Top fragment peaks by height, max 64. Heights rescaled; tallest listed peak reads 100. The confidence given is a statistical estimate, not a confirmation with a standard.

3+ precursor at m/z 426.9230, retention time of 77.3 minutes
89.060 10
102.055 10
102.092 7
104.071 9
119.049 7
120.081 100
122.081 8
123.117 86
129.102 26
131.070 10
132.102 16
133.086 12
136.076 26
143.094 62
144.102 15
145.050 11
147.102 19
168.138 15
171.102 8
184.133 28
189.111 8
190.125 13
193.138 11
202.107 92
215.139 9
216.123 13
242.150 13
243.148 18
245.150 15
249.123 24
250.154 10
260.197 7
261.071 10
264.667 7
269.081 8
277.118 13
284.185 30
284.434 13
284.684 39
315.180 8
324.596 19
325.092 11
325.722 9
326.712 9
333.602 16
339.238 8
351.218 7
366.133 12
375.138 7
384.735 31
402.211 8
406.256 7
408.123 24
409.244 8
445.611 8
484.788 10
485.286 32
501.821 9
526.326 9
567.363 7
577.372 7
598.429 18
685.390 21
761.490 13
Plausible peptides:
- FEIQYPLKKL 0.90
PTMs: none
Formula: C63H99N13O15
Theoretical neutral mass: 1277.7384 Da
Matched intensity: 20%
Protein match: Leucyl-cystinyl aminopeptidase (LNPEP, Q9UIQ6)
Residues: 408-417
Order not fixed by the main ion series: F1-E2, I3-Q4, P6-K8
What each peak is: 102.055 (imm E); 120.081 (imm F); 132.102 (y1); 136.076 (imm Y); 249.123 (a2); 260.197 (y2); 277.118 (b2); 501.821 (y8^2); 598.429 (y5); 761.490 (y6)

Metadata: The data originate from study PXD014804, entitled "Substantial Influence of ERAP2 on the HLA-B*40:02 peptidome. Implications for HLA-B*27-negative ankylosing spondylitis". The sample is from Homo sapiens. The experiment did not involve protease digestion of the sample. For these measurements the instrument was Q Exactive and fragmentation was done by HCD.